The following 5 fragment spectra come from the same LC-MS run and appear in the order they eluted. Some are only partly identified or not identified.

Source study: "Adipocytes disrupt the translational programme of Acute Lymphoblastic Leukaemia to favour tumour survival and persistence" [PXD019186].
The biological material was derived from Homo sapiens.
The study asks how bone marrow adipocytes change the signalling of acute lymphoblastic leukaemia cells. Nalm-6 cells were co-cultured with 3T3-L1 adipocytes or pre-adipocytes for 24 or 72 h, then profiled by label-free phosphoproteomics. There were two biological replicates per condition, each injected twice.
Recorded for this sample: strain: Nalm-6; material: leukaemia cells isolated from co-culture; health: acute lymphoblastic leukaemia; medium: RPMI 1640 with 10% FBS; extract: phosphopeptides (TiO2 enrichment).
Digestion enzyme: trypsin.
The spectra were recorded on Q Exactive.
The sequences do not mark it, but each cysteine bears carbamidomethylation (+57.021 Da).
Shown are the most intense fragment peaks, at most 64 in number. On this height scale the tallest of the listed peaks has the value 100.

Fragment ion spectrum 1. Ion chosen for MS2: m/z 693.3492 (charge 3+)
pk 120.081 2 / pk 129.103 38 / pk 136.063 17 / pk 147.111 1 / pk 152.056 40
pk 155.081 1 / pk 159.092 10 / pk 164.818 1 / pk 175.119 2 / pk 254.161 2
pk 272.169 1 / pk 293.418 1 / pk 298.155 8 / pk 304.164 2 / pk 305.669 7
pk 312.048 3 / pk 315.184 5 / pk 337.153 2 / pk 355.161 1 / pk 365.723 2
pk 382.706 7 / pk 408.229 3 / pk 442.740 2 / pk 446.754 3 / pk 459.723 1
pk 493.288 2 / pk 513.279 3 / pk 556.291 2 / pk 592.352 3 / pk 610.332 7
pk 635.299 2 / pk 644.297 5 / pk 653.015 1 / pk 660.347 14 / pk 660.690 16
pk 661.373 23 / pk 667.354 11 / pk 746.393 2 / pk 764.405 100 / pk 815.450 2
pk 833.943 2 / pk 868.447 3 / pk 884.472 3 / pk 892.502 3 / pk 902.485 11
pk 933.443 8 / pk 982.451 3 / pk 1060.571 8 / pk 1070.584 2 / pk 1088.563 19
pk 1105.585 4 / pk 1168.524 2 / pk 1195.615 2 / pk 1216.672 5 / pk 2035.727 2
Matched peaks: 175.119 (y1 +R), 272.169 (y2 +P), 513.279 (y5 +PGS), 610.332 (y6 +P), 305.669 (y6++), 667.354 (y7 +G), 764.405 (y8 +P), 382.706 (y8++), 892.502 (y9 +K), 446.754 (y9++), 660.347 (y13++), 254.161 (b2 +RP), 493.288 (b5 +APA), 592.352 (b6 +V), 746.393 (y8-H2O), 1060.571 (y10-H2O), 661.373 (b7-H3PO4), 815.450 (b9-H3PO4), 408.229 (b9-H3PO4++), 902.485 (b10-H3PO4), 982.451 (b10-H2O), 1088.563 (b11-H3PO4), 1168.524 (b11-H2O), 660.690 (precursor-H3PO4+++), 155.081 (internal-PG), 315.184 (internal-WK), 556.291 (internal-PGSWK), 159.092 (immonium W)
Best match: RPAPAVS(ph)PGSWKPGPPGSPR (confidence 99%)

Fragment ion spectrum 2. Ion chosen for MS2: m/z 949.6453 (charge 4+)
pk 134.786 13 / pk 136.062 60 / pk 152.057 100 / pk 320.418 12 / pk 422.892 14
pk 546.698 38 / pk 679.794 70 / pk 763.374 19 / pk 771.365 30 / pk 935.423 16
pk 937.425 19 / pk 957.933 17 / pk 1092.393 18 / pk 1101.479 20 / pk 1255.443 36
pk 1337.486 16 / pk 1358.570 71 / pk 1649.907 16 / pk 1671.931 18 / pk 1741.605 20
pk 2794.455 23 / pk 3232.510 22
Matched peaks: 771.365 (y7), 1101.479 (y10 +SQD), 1358.570 (y12 +PC), 679.794 (y12++), 1092.393 (b9), 546.698 (b9++), 1255.443 (b10 +Y)
Best match: RRS(ph)S(ph)SDTAAYPAGTTAVGTPGN(deam)GTPCSQDTSFSSSR (confidence 50%)

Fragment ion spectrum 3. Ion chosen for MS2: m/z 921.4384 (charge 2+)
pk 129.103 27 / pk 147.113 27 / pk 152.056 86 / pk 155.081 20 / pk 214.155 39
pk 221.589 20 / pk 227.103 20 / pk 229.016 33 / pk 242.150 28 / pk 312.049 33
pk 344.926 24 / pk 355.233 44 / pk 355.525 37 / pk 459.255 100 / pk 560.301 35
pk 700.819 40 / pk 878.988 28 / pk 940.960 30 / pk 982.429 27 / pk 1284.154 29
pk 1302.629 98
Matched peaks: 147.113 (y1 +K), 459.255 (y4 +PSQ), 560.301 (y5 +T), 982.429 (y9), 242.150 (b2 +QL), 355.233 (b3 +L), 129.103 (y1-H2O), 1302.629 (y13-H3PO4), 214.155 (a2)
Best match: QLLSPSSFS(ph)PSATPSQK (confidence 65%) / QLLSPSSFSPS(ph)ATPSQK (confidence 20%)

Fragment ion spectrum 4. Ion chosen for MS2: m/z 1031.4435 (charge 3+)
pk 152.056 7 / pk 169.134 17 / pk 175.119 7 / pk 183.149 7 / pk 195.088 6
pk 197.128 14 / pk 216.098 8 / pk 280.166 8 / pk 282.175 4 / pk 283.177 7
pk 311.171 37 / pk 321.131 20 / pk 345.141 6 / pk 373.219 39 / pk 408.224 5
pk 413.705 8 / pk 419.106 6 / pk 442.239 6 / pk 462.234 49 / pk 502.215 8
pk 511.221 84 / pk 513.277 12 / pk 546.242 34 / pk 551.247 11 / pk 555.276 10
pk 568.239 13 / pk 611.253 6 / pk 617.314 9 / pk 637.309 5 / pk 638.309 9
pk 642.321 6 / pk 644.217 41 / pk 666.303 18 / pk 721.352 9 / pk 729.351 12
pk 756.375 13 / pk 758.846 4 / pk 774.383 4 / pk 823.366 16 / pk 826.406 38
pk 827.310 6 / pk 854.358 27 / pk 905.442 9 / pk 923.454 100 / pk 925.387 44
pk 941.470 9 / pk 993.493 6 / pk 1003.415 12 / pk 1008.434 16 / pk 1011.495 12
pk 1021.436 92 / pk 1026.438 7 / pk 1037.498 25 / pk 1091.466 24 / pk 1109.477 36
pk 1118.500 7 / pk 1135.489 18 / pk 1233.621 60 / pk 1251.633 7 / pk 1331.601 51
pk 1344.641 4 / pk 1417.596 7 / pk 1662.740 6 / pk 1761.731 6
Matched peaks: 175.119 (y1 +R), 373.219 (y3 +PT), 611.253 (y5 +AS(ph)), 1021.436 (y9), 511.221 (y9++), 1135.489 (y10 +N), 568.239 (y10++), 1331.601 (y12 +PV), 666.303 (y12++), 195.088 (b2 +HG), 419.106 (b4 +GS(ph)), 644.217 (b6 +PQ), 854.358 (b8 +PL), 925.387 (b9 +A), 1026.438 (b10 +T), 1417.596 (b13 +T(ph)PL), 1761.731 (b16 +SQE), 442.239 (y4-H3PO4), 513.277 (y5-H3PO4), 642.321 (y6-H3PO4), 729.351 (y7-H3PO4), 826.406 (y8-H3PO4), 413.705 (y8-H3PO4++), 923.454 (y9-H3PO4), 1003.415 (y9-H2O), 462.234 (y9-H3PO4++), 502.215 (y9-H2O++), 1037.498 (y10-H3PO4), 1233.621 (y12-H3PO4), 617.314 (y12-H3PO4++), 321.131 (b4-H3PO4), 546.242 (b6-H3PO4), 756.375 (b8-H3PO4), 1008.434 (b10-H2O), 1109.477 (b11-H3PO4), 169.134 (internal-PV-CO), 197.128 (internal-PV), 216.098 (internal-SQ), 311.171 (internal-PVN), 345.141 (internal-SQE), 408.224 (internal-PVNP), 555.276 (internal-PLSQE)
Best match: HGGS(ph)PQPLATT(ph)PLSQEPVNPPSEAS(ph)PTR (confidence 80%) / HGGS(ph)PQPLATTPLS(ph)QEPVNPPSEAS(ph)PTR (confidence 15%)

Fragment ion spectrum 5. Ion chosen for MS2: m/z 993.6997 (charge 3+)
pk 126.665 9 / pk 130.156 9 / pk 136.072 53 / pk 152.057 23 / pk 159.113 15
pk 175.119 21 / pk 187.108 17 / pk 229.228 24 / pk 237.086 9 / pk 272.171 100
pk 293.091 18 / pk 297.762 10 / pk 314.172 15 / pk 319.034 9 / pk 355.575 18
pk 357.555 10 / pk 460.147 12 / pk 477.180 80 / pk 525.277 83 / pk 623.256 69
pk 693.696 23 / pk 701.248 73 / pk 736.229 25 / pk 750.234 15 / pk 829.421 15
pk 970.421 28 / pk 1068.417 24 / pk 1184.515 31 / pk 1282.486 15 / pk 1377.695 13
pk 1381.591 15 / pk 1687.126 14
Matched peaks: 175.119 (y1 +R), 272.171 (y2 +P), 623.256 (y5 +PSS(ph)), 1068.417 (y9), 1282.486 (y11 +DV), 1381.591 (y12 +V), 693.696 (b11++), 750.234 (b12++ +L), 525.277 (y5-H3PO4), 970.421 (y9-H3PO4), 1184.515 (y11-H3PO4), 701.248 (b12-H3PO4++), 159.113 (internal-VS-CO), 187.108 (internal-VS), 314.172 (internal-VVD)
Best match: YDS(ph)DGEKS(ph)DDNLVVDVSNEDPSS(ph)PR (confidence 70%) / Y(ph)DS(ph)DGEKSDDNLVVDVSNEDPSS(ph)PR (confidence 10%) / YDS(ph)DGEKS(ph)DDNLVVDVSNEDPS(ph)SPR (confidence 5%)